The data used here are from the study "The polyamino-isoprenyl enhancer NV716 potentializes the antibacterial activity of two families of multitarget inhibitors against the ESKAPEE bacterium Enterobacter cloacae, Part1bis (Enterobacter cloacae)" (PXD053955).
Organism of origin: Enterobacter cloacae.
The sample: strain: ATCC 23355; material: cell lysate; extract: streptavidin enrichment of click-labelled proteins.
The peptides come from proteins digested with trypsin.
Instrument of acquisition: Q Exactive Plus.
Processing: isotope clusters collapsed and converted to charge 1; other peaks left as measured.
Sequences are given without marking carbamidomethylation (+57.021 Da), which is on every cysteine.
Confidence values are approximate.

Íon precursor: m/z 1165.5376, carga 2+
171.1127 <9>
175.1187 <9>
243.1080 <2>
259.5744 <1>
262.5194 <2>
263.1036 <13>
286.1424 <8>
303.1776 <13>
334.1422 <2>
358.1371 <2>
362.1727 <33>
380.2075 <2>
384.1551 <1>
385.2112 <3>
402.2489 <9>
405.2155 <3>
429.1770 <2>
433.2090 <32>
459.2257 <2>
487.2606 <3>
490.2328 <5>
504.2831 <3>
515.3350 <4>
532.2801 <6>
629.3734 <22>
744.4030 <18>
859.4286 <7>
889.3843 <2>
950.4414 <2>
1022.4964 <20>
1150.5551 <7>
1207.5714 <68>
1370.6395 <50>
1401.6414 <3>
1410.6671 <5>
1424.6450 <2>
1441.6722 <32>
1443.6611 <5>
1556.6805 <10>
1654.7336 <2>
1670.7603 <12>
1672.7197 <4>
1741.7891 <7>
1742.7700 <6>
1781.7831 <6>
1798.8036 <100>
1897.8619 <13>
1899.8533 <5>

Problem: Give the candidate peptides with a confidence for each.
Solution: FDVAVGANDAYGQYDDNLVQR, probability 99%

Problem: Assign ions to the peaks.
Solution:
int. VA	171.1127
y1+	175.1187
int. GAN	243.1080
b2+	263.1036
int. DVA	286.1424
y2+	303.1776
int. GAND	358.1371
b3+	362.1727
int. DVAV	385.2112
y3+	402.2489
a4+	405.2155
b4+	433.2090
a5+	504.2831
y4+	515.3350
b5+	532.2801
y5+	629.3734
y6+	744.4030
y7+	859.4286
y8+	1022.4964
y9+	1150.5551
y10+	1207.5714
y11+	1370.6395
y12-NH3+	1424.6450
y12+	1441.6722
y13+	1556.6805
y14+	1670.7603
y15+	1741.7891
y16-NH3+	1781.7831
y16+	1798.8036
y17+	1897.8619

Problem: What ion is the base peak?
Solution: The annotation at m/z 1798.8036 is y16+, which stands for the last 16 residues (GANDAYGQYDDNLVQR), charge 1+.

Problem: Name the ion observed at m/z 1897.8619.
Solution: The ion y17+ accounts for m/z 1897.8619: the last 17 residues (VGANDAYGQYDDNLVQR), charge 1+.

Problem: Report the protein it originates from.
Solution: Peptidyl-prolyl cis-trans isomerase (slyD, A0ABD0BLR0), residues 58 to 78 (not unique: other genes encoding it, 3).